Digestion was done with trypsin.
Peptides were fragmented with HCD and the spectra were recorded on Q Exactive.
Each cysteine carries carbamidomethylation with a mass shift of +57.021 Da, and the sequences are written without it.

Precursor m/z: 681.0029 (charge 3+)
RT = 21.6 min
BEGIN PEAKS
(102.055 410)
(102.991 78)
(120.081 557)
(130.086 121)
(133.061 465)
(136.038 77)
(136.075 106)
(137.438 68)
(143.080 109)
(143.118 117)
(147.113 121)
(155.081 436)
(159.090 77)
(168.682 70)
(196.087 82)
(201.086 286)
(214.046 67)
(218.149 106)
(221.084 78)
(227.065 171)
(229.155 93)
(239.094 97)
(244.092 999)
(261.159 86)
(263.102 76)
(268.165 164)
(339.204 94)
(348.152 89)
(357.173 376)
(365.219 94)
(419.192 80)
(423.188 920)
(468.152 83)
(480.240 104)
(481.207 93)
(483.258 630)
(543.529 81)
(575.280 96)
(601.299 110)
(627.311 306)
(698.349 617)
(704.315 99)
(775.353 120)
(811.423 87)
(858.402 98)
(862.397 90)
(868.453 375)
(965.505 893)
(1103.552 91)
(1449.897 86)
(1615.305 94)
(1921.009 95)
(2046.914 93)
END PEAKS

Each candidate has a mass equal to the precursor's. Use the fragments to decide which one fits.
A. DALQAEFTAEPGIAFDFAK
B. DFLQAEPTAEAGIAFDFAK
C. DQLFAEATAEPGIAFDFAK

(C)

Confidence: confident, 99%
What each peak is: E immonium (102.055), F immonium (120.081), y1-NH3 (130.086), y1 (147.113), int PG (155.081), int AE (201.086), y2 (218.149), b2-NH3 (227.065), b2 (244.092), int LF (261.159), int FD (263.102), int PGI (268.165), int FAE (348.152), b3 (357.173), y3 (365.219), int FAEA (419.192), y4 (480.240), int AFDF (481.207), y9^2 (483.258), b5 (575.280), int PGIAFD (601.299), y5 (627.311), y6 (698.349), b6 (704.315), b7 (775.353), y7 (811.423), b8-H2O (858.402), y8 (868.453), y9 (965.505)